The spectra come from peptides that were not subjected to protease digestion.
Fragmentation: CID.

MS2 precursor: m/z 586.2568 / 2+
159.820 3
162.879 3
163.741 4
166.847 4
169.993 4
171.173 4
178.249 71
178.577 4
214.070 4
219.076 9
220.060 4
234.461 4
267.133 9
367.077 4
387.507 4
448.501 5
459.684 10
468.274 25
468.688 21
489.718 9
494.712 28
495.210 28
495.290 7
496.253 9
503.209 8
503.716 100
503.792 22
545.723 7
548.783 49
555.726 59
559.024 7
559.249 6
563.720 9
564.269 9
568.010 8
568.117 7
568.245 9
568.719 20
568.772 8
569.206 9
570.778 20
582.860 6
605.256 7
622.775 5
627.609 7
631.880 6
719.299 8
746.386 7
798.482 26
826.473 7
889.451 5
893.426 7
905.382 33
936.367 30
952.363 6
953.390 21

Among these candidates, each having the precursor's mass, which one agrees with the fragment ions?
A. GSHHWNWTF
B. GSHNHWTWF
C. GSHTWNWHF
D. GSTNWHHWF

It is A, GSHHWNWTF. Number of matched b and y ions: 5 for A, 2 for B, 1 for C and 1 for D.

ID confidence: 90%
Peaks accounted for:
503.716 b8++
905.382 b7
495.210 b8-H2O++ iso1
494.712 b8-H2O++
267.133 y2
719.299 b6
605.256 b5